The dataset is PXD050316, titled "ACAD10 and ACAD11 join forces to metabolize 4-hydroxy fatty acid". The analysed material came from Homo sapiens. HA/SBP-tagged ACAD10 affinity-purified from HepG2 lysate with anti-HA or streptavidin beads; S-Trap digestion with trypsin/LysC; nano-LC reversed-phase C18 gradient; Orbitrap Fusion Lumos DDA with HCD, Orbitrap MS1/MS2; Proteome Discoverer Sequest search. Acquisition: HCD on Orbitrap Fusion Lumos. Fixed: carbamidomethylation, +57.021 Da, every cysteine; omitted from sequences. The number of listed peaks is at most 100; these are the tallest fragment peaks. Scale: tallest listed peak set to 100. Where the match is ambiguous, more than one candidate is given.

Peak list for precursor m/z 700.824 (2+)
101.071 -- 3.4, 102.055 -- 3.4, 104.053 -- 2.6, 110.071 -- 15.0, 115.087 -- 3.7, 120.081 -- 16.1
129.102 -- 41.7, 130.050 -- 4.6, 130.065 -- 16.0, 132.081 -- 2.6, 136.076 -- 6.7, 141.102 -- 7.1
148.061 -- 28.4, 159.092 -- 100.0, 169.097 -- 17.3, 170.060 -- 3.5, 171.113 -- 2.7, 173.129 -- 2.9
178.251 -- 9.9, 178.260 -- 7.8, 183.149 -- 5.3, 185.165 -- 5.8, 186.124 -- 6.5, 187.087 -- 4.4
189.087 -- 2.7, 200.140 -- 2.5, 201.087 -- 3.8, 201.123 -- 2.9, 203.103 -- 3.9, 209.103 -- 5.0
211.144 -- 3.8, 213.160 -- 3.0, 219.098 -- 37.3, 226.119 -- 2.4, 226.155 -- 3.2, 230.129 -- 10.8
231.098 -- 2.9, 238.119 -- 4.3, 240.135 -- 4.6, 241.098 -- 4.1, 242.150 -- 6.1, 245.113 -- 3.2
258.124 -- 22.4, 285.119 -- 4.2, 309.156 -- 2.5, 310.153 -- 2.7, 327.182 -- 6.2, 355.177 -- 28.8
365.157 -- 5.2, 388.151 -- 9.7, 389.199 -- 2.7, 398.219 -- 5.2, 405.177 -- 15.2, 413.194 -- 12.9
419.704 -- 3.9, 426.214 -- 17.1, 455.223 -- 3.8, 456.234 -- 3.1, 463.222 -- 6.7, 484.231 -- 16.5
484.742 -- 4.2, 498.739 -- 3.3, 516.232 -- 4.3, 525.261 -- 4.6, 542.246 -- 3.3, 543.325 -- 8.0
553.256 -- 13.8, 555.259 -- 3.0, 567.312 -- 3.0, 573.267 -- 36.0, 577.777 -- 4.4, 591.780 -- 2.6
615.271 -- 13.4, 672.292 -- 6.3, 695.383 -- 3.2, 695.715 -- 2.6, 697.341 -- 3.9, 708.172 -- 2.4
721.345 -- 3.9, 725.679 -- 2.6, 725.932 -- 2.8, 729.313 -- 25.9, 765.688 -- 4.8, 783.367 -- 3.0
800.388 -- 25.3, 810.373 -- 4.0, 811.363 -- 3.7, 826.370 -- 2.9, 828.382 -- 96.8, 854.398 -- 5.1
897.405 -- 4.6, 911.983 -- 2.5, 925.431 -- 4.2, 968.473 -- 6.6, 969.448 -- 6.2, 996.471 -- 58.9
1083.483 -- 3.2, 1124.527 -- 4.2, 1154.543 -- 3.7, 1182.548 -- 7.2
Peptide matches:
* FQHAMGGVPAWAE: very strong
Modified residues: none; Monoisotopic mass: 1399.6343 Da; Share of listed intensity explained: 67%; Protein: U3 small nucleolar RNA-associated protein 18 homolog (UTP18, Q9Y5J1); Taxon: Homo sapiens; Neutral mass: 1399.633 Da; Order not fixed by the main ion series: F1-H3
Identified fragments: 101.071: Imm-Q; 102.055: Imm-E; 104.053: Imm-M; 110.071: Imm-H; 120.081: Imm-F; 130.050: y1-H2O; 141.102: internal PA-CO; 148.061: y1; 159.092: Imm-W; 169.097: internal PA; 201.087: y2-H2O; 209.103: internal HA; 219.098: y2; 258.124: b2-H2O; 355.177: internal PAW; 365.157: b7²⁺; 405.177: y3; 413.194: b3; 426.214: internal PAWA; 456.234: a4; 463.222: b9²⁺; 484.231: b4; 498.739: b10²⁺; 555.259: y5-H2O; 573.267: y5; 591.780: b11²⁺; 615.271: b5; 672.292: b6; 729.313: b7; 800.388: a8; 810.373: b8-H2O; 811.363: b8-NH3; 828.382: b8; 925.431: b9; 968.473: a10; 996.471: b10; 1182.548: b11